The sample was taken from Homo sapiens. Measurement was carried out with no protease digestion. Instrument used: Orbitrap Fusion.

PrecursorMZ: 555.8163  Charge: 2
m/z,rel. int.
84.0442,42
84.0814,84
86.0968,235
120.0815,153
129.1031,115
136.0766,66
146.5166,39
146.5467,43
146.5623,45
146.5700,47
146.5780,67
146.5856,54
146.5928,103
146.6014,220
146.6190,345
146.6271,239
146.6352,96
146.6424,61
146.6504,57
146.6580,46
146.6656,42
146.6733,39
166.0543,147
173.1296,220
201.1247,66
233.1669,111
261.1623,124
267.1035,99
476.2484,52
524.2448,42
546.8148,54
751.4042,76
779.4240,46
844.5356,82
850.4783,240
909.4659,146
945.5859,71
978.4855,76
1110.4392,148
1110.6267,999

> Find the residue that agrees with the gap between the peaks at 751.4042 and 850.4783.
The spacing comes out at 99.0741. That corresponds to valine (V), residue mass 99.0684.

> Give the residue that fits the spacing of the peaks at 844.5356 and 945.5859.
The spacing of 101.0503 matches threonine (T), whose residue mass is 101.0477.

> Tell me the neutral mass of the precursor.
From (m/z − 1.00728) × 2 we get 1109.618 Da.

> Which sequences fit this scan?
FLVKVGTVTM[Oxidation]
Match confidence: 99%

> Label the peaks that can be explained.
84.08 -> K-NH3 immonium; 86.10 -> L/I immonium; 120.08 -> F immonium; 166.05 -> y1; 233.17 -> a2; 261.16 -> b2; 267.10 -> y2; 524.24 -> y5; 546.81 -> prec-H2O²⁺; 751.40 -> y7; 844.54 -> b8; 850.48 -> y8; 945.59 -> b9; 1110.63 -> prec

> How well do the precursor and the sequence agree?
The calculated m/z is 555.8150, so the error is +2.3 ppm.